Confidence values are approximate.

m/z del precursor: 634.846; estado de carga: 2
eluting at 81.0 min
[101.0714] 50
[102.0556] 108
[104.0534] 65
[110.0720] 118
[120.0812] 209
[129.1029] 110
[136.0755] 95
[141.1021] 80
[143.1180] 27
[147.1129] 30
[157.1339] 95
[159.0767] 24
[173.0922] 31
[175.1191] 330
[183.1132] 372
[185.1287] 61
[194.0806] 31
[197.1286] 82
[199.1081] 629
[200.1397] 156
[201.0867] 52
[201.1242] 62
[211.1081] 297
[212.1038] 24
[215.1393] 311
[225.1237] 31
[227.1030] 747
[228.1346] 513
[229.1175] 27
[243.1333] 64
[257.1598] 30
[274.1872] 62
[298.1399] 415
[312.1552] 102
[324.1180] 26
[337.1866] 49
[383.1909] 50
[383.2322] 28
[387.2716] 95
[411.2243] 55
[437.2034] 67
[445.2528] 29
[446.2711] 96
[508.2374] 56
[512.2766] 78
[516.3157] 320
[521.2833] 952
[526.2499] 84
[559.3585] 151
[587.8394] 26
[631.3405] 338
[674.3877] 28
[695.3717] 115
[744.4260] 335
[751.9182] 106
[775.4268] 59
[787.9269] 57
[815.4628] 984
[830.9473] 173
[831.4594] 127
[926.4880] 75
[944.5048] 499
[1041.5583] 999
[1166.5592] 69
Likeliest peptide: LNPEALDELVR
How sure: very strong, 99%
PTMs: none; Chemical formula: C55H93N15O19; Monoisotopic mass: 1267.6772 Da; Explained intensity: 78%; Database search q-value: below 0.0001; Observed mass: 1267.677 Da; Residues the ladder does not order: L1-N2
Peak labels:
102.0556 immonium E
157.1339 AL-CO internal
173.0922 EA-CO internal
175.1191 y1
185.1287 AL internal
199.1081 PE-CO internal
200.1397 a2
201.0867 EA internal
201.1242 LD-CO internal
211.1081 b2-NH3
212.1038 NP internal
215.1393 EL-CO internal
225.1237 EL-H2O internal
227.1030 PE internal
228.1346 b2
229.1175 LD internal
243.1333 EL internal
257.1598 y2-NH3
274.1872 y2
298.1399 PEA internal
387.2716 y3
411.2243 PEAL internal
437.2034 b4-NH3
508.2374 b5-NH3
512.2766 y9-H2O²⁺
516.3157 y4
521.2833 y9²⁺
526.2499 PEALD internal
631.3405 y5
744.4260 y6
815.4628 y7
926.4880 y8-H2O
944.5048 y8
1041.5583 y9

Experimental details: The sample was obtained from Paracoccus denitrificans PD1222. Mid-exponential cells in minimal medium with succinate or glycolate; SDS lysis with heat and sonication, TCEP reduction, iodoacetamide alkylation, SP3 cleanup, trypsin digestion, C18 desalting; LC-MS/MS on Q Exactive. Sample conditions: strain: PD1222; material: cells; time: mid-exponential phase; extract: SDS lysate, tryptic peptides (SP3). The digest was prepared with trypsin. The instrument was Q Exactive.